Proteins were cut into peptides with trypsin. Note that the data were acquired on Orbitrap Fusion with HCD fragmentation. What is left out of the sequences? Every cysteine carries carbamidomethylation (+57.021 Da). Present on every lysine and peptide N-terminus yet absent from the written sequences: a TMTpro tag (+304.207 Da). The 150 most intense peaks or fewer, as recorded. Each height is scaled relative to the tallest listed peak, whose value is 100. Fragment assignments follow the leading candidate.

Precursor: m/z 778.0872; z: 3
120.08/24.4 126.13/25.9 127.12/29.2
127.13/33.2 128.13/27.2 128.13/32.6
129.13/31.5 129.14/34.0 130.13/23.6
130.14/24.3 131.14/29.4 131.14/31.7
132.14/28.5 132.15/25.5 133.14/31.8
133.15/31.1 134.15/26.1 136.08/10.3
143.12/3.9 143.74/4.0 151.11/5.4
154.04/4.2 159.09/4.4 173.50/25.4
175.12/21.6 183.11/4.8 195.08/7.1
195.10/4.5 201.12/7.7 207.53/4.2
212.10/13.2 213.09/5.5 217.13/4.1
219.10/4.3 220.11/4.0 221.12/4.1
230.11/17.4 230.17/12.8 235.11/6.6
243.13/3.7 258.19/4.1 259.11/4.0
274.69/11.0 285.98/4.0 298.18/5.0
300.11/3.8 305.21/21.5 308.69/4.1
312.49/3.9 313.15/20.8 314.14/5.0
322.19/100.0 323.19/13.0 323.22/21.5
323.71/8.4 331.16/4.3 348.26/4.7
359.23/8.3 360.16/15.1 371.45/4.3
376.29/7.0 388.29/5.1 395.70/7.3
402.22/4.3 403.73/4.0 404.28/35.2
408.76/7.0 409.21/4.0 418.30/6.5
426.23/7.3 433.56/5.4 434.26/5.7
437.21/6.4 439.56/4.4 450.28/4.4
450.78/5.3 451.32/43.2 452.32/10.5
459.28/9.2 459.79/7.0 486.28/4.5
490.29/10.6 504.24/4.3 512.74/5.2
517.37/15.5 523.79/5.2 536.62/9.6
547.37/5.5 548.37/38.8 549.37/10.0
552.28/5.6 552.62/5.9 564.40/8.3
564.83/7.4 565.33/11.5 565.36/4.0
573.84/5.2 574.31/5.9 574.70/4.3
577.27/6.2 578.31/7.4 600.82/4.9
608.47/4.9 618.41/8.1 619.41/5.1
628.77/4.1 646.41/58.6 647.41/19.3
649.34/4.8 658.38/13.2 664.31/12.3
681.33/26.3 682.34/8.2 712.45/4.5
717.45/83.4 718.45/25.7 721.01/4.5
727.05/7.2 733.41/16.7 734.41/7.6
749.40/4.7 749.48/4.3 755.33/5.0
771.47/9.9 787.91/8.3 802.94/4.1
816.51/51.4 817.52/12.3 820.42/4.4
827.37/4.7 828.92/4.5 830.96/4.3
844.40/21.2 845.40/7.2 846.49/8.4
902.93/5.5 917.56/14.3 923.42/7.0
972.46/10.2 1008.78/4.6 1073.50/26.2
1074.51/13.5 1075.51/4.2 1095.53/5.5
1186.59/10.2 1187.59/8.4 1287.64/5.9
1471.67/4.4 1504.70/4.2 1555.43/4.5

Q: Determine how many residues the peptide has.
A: 17 residues in total.

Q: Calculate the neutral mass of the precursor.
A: Neutral mass: 2331.240 Da; formula: (m/z − 1.00728) × 3.

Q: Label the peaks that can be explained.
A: 120.08 = imm F | 126.13 = tag reporter | 127.12 = tag reporter | 127.13 = tag reporter | 128.13 = tag reporter | 128.13 = tag reporter | 129.13 = tag reporter | 129.14 = tag reporter | 130.13 = tag reporter | 130.14 = tag reporter | 131.14 = tag reporter | 131.14 = tag reporter | 132.14 = tag reporter | 132.15 = tag reporter | 133.14 = tag reporter | 133.15 = tag reporter | 134.15 = tag reporter | 136.08 = imm Y | 175.12 = y1 | 183.11 = internal-VT-H2O | 201.12 = internal-VT | 212.10 = internal-TQ-H2O | 230.11 = internal-TQ | 243.13 = internal-LE | 305.21 = cleaved tag | 313.15 = internal-TQT-H2O | 322.19 = y2 | 323.19 = y2 isotope | 331.16 = internal-TQT | 360.16 = internal-PFD | 376.29 = a1 | 404.28 = b1 | 437.21 = y3 | 517.37 = b2 | 618.41 = a3 | 646.41 = b3 | 647.41 = b3 isotope | 664.31 = y5-NH3 | 681.33 = y5 | 682.34 = y5 isotope | 717.45 = b4 | 718.45 = b4 isotope | 816.51 = b5 | 817.52 = b5 isotope | 827.37 = y6-NH3 | 844.40 = y6 | 845.40 = y6 isotope | 917.56 = b6 | 972.46 = y7 | 1073.50 = y8 | 1074.51 = y8 isotope | 1075.51 = y8 2nd isotope | 1186.59 = y9 | 1187.59 = y9 isotope | 1287.64 = y10

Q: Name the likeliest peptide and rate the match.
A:
1. VLEAVTQTLTQYPFDFR	0.99

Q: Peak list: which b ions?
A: b1, b2, b3, b4, b5 and b6.

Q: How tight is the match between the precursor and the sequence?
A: Since the calculated m/z is 778.0885, the error works out to -1.6 ppm.